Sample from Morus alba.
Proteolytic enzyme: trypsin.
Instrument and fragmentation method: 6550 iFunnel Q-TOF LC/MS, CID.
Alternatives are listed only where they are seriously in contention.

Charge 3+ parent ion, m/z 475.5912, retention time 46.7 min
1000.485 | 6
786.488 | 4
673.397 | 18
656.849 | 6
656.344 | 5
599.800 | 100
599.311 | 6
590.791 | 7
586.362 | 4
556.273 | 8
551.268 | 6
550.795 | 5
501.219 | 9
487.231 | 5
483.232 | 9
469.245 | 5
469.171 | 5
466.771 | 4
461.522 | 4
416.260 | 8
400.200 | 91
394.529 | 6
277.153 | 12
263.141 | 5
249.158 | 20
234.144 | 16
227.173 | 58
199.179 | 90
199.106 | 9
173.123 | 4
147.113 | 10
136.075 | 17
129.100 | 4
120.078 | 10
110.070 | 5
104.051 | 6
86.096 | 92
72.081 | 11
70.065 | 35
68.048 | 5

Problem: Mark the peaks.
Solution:
147.113  y1+
234.144  y2+
599.311  y5+
1000.485  y9+
551.268  y10++
599.800  y11++
400.200  y11+++
656.344  y12++
227.173  b2+
590.791  y11-H2O++
199.179  a2+
199.106  int PT
70.065  Imm-P
72.081  Imm-V
86.096  Imm-L/I
104.051  Imm-M
110.070  Imm-H
656.849  y12++ isotope

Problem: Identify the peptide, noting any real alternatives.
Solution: LLPTGNMVLHDSK
ID confidence: 99%